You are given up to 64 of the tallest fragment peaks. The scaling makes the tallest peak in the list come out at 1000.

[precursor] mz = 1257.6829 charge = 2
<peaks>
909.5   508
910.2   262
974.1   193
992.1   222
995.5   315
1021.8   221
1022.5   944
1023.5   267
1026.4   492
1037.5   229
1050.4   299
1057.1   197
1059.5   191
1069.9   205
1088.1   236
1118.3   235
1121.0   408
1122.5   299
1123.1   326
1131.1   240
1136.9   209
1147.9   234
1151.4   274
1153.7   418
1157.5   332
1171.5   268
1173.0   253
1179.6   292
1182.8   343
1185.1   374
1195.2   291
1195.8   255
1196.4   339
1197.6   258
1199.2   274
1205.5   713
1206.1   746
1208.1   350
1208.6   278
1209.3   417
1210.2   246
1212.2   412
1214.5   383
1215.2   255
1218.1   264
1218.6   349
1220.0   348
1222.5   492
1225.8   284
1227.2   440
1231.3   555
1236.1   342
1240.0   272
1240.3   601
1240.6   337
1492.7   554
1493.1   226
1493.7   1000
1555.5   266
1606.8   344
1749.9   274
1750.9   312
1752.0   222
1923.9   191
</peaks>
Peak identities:
909.5	b6
1022.5	b7
1023.5	b7+i
1026.4	y19^2
1195.8	y11
1218.6	b9
1492.7	y14
1749.9	b14
1750.9	b14+i
Proposed sequence: [+304.2071]-TGETSELPVTGLFIAIGHDPR - 0.90
Chemical formula: C106[13C]7H181N27[15N]2O35 | Error: +2.5 ppm | Matched intensity: 18% | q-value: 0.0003 | From protein: Thioredoxin reductase (KY5_4053, A0A291QBI7) | Position in protein: 224-244 | Residues the ladder does not order: T1-G2, E3-E6, P8-V9, G11-I14, A15-R21

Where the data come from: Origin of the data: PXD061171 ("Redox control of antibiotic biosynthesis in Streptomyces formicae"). Material from Streptomyces formicae was analysed. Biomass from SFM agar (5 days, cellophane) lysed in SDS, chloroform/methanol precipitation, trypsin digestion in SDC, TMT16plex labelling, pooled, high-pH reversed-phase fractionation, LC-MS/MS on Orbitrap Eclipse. Experimental condition: material: whole-cell biomass; medium: SFM agar; time: 5 days growth. The digest was prepared with trypsin. Measured on Orbitrap Eclipse (CID). MS2 resolution: low (0.5 m/z tolerance).